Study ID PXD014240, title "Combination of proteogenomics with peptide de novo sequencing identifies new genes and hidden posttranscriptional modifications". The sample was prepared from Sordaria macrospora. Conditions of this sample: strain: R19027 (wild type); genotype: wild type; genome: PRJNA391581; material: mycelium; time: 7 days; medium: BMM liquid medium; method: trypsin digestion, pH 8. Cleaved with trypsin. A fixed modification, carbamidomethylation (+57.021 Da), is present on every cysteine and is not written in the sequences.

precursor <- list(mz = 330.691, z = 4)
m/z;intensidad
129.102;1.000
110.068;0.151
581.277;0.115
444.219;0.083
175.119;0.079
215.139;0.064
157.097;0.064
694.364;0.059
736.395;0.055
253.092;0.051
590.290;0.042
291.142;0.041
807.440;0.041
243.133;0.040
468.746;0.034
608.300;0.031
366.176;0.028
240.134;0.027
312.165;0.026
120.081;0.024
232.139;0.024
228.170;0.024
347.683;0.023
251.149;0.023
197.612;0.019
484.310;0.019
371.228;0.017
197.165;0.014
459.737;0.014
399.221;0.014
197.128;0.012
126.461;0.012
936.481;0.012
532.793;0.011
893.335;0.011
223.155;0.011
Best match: GVVKEIIHDPGR (0.99)
PTMs: none
Matched intensity: 89%
Backbone bonds with an ion: 9 of 11
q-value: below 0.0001
Source protein: 60S ribosomal protein L2 (SMACR_08848, A0A8S8ZX45)
Protein positions: 43-54
Organism: Sordaria macrospora
Observed mass: 1318.735 Da
Residues the ladder does not order: G1-V2, D9-P10
Explained peaks:
mz,ion
175.119,y1 +R
232.139,y2 +G
444.219,y4 +DP
581.277,y5 +H
291.142,y5^2
694.364,y6 +I
347.683,y6^2
807.440,y7 +I
936.481,y8 +E
468.746,y8^2
532.793,y9^2 +K
157.097,b2 +GV
312.165,y3-NH3
459.737,y8-H2O^2
129.102,a2
228.170,a3
215.139,int(EI-CO)
223.155,int(IH-CO)
243.133,int(EI)
251.149,int(IH)
253.092,int(HD)
366.176,int(IHD)
371.228,int(KEI)
484.310,int(KEII)
110.068,Imm-H